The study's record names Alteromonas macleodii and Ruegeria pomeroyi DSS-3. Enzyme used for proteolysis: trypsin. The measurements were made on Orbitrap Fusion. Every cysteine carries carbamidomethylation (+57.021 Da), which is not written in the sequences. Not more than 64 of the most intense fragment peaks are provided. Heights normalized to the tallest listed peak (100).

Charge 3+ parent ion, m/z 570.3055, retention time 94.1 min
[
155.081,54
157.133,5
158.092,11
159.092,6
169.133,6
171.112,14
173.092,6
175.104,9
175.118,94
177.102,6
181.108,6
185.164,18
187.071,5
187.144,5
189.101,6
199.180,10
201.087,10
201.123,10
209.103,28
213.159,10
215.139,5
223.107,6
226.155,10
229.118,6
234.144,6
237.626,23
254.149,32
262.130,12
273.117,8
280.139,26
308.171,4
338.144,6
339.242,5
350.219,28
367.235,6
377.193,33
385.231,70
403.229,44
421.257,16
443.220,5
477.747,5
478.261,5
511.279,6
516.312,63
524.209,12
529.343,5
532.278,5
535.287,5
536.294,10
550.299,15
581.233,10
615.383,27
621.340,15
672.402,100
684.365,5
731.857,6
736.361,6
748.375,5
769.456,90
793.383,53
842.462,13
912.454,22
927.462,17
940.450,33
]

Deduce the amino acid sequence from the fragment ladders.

The precursor m/z of 570.3055 at charge 3+ translates to a neutral mass of 1707.895 Da.

Start at 19.018 (water plus a proton) and follow the y series from the C-terminus:
y1 175.118: +156.100 = R
y3 403.229: +228.111 = a gap that could be D + L/I, or E + V, or M + P
y4 516.312: +113.083 = L/I
y5 615.383: +99.071 = V
y6 672.402: +57.019 = G
y7 769.456: +97.054 = P
Beyond the last y ion, up to the whole peptide (MH+): 939.45 = a stretch of undetermined residues

b series, N-terminal residue first, counted from a proton (1.007):
b2 213.159: +212.152 = a gap that could be L/I + V
b3 350.219: +137.060 = H
b4 421.257: +71.038 = A
b5 550.299: +129.042 = E
b6 621.340: +71.041 = A
b7 736.361: +115.021 = D
b8 793.383: +57.022 = G
b9 940.450: +147.067 = F

Combined: <gap 212.152>HAEADGFPGVL<gap 228.111>R. These steps give only the mass of each gap. Leu and Ile weigh the same, so both are written L.

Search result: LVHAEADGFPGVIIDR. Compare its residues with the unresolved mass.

212.152: LV, 212.152 by calculation
228.111: ID, 228.111 by calculation
Total: 1707.894 Da calculated, 1707.895 Da from the precursor.

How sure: 0.99
Interpreted peaks: 155.081 -> internal PG, 158.092 -> y1-17, 173.092 -> internal AE-28, 175.118 -> y1, 181.108 -> internal HA-28, 185.164 -> a2, 187.071 -> internal AD, 201.087 -> internal AE, 201.123 -> internal ID-28, 209.103 -> internal HA, 213.159 -> b2, 229.118 -> internal ID, 254.149 -> internal PGV, 273.117 -> y2-17, 308.171 -> internal VHA, 338.144 -> internal HAE, 350.219 -> b3, 367.235 -> internal PGVI, 385.231 -> y7(2+), 403.229 -> y3, 421.257 -> b4, 516.312 -> y4, 550.299 -> b5, 615.383 -> y5, 621.340 -> b6, 672.402 -> y6, 736.361 -> b7, 769.456 -> y7, 793.383 -> b8, 912.454 -> a9, 940.450 -> b9